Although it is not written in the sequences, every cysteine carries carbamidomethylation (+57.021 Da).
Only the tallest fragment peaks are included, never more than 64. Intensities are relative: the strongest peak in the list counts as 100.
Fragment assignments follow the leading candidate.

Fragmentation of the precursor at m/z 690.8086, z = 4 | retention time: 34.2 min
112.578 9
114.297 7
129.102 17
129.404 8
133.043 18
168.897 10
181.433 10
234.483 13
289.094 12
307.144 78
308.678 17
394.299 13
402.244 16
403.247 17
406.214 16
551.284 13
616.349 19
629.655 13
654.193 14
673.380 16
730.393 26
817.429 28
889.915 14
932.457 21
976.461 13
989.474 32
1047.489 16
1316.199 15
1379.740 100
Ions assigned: 129.102 y_1-H2O, 133.043 imm(C(cam)), 307.144 y_2, 308.678 y_5 2+, 406.214 y_3, 616.349 y_5, 673.380 y_6, 730.393 y_7, 817.429 y_8, 932.457 y_9, 976.461 b_9, 989.474 y_10, 1047.489 b_10
Best match: IKDAM[+15.9949]ICAGASGVSSCM[+15.9949]GDSGGPLVCK 0.90
Monoisotopic mass: 2759.2057 Da | Mass error: -0.1 ppm | Matched intensity: 53% | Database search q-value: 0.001 | Neutral mass: 2759.205 Da | Residues the ladder does not order: I1-G9, S11-M17, P23-L24, C26-K27

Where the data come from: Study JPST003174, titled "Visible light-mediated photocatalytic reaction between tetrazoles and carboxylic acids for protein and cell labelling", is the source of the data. The protein sample was treated with trypsin for digestion. Fragmentation by HCD.